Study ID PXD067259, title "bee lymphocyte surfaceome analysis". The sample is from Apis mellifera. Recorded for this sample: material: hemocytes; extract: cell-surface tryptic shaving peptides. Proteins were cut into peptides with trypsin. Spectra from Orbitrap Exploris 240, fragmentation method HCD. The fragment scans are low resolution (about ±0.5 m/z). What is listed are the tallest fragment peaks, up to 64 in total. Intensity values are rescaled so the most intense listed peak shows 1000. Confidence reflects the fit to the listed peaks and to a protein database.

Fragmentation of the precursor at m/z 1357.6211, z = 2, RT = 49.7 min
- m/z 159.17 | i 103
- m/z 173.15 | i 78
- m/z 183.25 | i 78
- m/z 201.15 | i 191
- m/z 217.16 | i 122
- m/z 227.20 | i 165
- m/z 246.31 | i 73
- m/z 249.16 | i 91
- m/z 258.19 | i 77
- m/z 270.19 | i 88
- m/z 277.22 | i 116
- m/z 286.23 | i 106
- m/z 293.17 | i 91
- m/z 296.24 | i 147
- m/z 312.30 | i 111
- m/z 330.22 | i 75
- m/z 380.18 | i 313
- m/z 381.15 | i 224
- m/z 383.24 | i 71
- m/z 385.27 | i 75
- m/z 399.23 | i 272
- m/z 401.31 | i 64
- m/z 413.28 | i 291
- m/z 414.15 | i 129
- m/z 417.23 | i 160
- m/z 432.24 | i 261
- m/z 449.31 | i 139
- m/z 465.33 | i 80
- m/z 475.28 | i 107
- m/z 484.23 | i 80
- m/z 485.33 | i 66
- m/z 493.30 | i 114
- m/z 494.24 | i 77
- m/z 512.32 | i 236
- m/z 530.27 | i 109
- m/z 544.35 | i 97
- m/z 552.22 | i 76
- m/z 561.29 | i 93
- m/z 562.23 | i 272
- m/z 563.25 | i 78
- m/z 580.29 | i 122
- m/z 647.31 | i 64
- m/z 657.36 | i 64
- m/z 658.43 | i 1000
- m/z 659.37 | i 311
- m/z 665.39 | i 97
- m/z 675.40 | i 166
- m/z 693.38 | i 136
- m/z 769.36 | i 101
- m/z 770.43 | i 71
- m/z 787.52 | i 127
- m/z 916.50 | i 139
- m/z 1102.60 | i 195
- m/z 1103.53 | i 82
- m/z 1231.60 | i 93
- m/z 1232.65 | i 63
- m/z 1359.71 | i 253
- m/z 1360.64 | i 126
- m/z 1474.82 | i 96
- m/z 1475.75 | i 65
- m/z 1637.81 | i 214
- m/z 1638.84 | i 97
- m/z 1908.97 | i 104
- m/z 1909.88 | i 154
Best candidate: ISLSEYIGDVYDGAEGEEEPEWVK (prob. 99%)
Modified residues: none; Formula: C121H176N26O45; Monoisotopic mass: 2713.2283 Da; Precursor mass error: -0.2 ppm; Matched intensity: 58%; Protein match: Reticulocalbin-3 (411647, A0A7M7R8D8); Residues: 217-240; Species: Apis mellifera; Measured neutral mass: 2713.228 Da
Peaks accounted for:
immonium W: 159.17
a2: 173.15
b2-18: 183.25
b2: 201.15
y2: 246.31
a3: 286.23
b3-18: 296.24
b4-18: 383.24
b4: 401.31
y3: 432.24
b5-18: 512.32
b5: 530.27
y4-17: 544.35
y4: 561.29
y5: 658.43
y5 M+1: 659.37
a6: 665.39
b6-18: 675.40
b6: 693.38
y6-18: 769.36
y6: 787.52
y7: 916.50
y9: 1102.60
y9 M+1: 1103.53
y10: 1231.60
y10 M+1: 1232.65
y12: 1359.71
y12 M+1: 1360.64
y13: 1474.82
y13 M+1: 1475.75
y14: 1637.81
y14 M+1: 1638.84
y17: 1908.97
b18-18: 1909.88